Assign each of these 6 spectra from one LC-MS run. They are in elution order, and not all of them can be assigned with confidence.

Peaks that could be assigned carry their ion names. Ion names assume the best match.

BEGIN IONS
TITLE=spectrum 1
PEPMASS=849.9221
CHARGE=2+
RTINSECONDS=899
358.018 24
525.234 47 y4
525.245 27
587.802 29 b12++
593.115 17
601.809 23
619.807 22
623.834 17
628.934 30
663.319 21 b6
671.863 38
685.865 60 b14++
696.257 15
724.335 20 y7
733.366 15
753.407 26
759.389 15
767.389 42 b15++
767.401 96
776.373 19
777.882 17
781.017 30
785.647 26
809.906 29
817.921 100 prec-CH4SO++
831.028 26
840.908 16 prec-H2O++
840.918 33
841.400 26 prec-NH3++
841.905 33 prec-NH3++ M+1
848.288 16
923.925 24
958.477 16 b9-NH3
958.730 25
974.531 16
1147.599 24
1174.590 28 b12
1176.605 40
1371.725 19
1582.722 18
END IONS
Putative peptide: KGNYAERVGAGAPVYM(+15.99) (prob. 90%)

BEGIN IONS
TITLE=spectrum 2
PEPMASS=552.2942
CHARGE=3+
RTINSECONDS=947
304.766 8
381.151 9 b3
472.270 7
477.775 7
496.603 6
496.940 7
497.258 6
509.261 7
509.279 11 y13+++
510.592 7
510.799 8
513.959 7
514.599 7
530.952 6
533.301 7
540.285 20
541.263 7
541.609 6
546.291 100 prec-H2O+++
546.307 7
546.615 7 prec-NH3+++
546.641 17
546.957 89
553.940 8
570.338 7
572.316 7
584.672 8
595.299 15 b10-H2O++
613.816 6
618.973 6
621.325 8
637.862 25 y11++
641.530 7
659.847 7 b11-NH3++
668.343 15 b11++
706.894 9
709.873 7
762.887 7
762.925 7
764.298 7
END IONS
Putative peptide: ENHHLRVSFSKSTI (prob. 60%)

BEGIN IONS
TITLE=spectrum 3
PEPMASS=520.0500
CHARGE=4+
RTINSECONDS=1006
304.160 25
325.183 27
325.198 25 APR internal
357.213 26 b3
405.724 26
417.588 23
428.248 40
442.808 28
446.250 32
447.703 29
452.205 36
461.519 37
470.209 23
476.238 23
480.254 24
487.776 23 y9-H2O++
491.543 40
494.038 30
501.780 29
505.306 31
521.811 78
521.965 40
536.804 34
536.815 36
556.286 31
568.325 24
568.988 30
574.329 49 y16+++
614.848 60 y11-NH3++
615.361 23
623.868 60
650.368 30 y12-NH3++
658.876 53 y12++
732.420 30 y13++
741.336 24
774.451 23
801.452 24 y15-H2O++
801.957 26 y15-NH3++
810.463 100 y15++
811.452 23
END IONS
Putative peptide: DKLTGVFAPRPSTGPHKLR (prob. 60%)

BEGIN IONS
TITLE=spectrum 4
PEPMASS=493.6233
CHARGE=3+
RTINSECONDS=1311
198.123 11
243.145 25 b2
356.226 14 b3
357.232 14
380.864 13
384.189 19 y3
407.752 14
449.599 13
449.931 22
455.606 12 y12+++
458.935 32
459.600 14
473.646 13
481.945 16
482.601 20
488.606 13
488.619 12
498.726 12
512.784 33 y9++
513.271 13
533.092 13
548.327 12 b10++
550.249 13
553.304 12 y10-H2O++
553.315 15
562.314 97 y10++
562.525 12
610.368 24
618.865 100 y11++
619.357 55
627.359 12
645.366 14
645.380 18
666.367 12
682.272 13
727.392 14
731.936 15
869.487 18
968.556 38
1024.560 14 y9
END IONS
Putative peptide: NKIVSGNLRILDH (prob. 90%)

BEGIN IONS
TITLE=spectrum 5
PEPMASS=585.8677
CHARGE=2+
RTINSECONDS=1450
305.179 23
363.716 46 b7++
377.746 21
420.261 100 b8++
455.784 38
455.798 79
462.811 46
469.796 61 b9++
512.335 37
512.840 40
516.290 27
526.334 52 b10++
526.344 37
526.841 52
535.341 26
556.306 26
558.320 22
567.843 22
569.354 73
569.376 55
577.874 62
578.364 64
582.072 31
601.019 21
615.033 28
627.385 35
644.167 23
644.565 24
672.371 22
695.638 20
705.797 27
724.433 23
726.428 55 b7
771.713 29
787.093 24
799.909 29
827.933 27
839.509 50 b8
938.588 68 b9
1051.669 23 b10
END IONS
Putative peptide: KKNQVGAIVIT (prob. 60%); else GRLDGKVIVLT (prob. 10%)
More than one sequence is compatible with the scan.

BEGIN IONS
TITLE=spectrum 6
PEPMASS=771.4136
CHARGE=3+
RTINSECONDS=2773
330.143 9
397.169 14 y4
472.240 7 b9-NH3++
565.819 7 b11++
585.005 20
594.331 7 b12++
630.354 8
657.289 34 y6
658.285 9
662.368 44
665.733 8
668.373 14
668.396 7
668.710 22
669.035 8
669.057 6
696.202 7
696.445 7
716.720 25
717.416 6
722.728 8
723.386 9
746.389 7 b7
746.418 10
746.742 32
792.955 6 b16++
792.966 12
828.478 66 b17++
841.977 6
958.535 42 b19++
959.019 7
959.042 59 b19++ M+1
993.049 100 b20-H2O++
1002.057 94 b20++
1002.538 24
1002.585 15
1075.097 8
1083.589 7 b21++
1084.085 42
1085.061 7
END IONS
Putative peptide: DAGNIFKITGLGVKGIAPYSYAG (prob. 90%)

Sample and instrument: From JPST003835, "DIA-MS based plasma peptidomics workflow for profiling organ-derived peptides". organism=Mus musculus. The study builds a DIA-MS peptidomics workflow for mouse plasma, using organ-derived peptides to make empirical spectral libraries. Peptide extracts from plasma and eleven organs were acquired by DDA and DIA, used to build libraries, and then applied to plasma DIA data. Experimental condition: material: liver; extract: endogenous peptide extract. Note that the peptides were measured with no protease digestion. Recorded on timsTOF HT.